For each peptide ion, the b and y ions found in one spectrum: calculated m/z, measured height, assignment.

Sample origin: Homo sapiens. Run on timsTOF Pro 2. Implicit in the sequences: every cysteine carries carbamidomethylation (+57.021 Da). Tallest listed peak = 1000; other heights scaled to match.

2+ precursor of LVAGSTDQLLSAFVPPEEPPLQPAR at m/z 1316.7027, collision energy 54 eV
343.209(469) <y3>
471.267(458) <y4>
584.352(411) <y5>
644.325(521) <b7>
681.404(370) <y6>
772.384(391) <b8>
778.457(1000) <y7>
885.468(708) <b9>
907.500(344) <y8>
998.552(276) <b10>
1085.584(234) <b11>
1133.595(276) <y10>
1156.621(292) <b12>
1230.648(380) <y11>
1303.689(286) <b13>
1329.716(438) <y12>
1402.758(297) <b14>
1476.785(260) <y13>
1634.854(323) <y15>

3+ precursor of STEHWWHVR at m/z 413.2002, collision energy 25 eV
274.187(239) <y2>
299.166(43) <y4^2>
392.206(699) <y5^2>
411.246(234) <y3>
455.188(479) <b4>
460.736(421) <y6^2>
525.257(282) <y7^2>
575.781(359) <y8^2>
597.326(1000) <y4>
783.405(1000) <y5>
920.464(344) <y6>
1049.506(100) <y7>

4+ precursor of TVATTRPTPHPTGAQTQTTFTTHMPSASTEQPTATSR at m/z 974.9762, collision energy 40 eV
666.823(464) <y13^2>
732.343(630) <y14^2>
758.897(563) <b15^2>
800.873(354) <y15^2>
851.397(652) <y16^2>
901.921(563) <y17^2>
923.974(127) <b18^2>
975.455(1000) <y18^2>
1048.032(359) <b20^2>
1062.569(276) <b10>
1077.517(182) <y10>
1140.532(343) <y21^2>
1149.080(497) <b22^2>
1191.056(354) <y22^2>
1255.085(398) <y23^2>
1283.129(354) <b24^2>
1332.639(127) <y13>
1369.638(514) <y26^2>
1418.164(503) <y27^2>

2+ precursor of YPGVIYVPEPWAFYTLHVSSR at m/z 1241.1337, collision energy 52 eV
261.123(108) <b2>
349.183(639) <y3>
417.213(470) <b4>
448.251(1000) <y4>
530.297(675) <b5>
693.361(759) <b6>
698.394(108) <y6>
792.429(711) <b7>

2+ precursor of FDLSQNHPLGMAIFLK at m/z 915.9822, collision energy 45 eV
260.197(473) <y2>
263.103(579) <b2>
376.187(131) <b3>
407.265(631) <y3>
463.219(415) <b4>
520.349(357) <y4>
591.277(378) <b5>
591.386(262) <y5>
705.320(110) <b6>
722.427(186) <y6>
779.448(277) <y7>
842.379(744) <b7>
892.532(152) <y8>
939.432(354) <b8>
989.585(1000) <y9>
1052.516(201) <b9>
1109.537(192) <b10>
1126.644(329) <y10>
1240.578(70) <b11>
1240.687(67) <y11>
1311.615(256) <b12>
1368.746(146) <y12>
1424.699(149) <b13>
1455.778(201) <y13>
1571.767(165) <b14>
1683.889(27) <y15>
1684.852(174) <b15>

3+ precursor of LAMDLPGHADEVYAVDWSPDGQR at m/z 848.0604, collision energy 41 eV
330.159(314) <y6^2>
360.199(392) <y3>
431.196(338) <b4>
511.242(406) <b10^2>
530.246(344) <y9^2>
544.280(416) <b5>
572.279(537) <y5>
575.763(409) <b11^2>
625.298(412) <b12^2>
659.311(581) <y6>
706.829(436) <b13^2>
742.348(1000) <b14^2>
761.352(263) <y13^2>
791.882(37) <b15^2>
835.413(182) <b8>
845.390(493) <y7>
849.396(230) <b16^2>
854.384(274) <y15^2>
906.450(274) <b9>
922.914(291) <y16^2>
942.435(385) <b17^2>
960.417(598) <y8>
985.951(297) <b18^2>
999.951(480) <y18^2>
1034.478(84) <b19^2>
1056.493(179) <y19^2>
1059.485(514) <y9>
1091.991(257) <b20^2>
1114.006(324) <y20^2>
1120.502(277) <b21^2>
1130.522(277) <y10>
1150.520(209) <b11>
1179.526(176) <y21^2>
1215.045(274) <y22^2>
1249.588(216) <b12>
1293.586(304) <y11>
1412.651(220) <b13>
1483.689(115) <b14>

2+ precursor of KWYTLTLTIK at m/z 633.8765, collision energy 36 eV
361.245(1000) <y3>
692.377(451) <b5>
789.508(708) <y7>
793.424(80) <b6>
952.571(531) <y8>
1138.651(80) <y9>

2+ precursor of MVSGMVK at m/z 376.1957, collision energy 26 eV
246.181(175) <y2>
375.170(137) <b4>
377.222(87) <y3>
434.243(414) <y4>
521.275(993) <y5>
620.344(1000) <y6>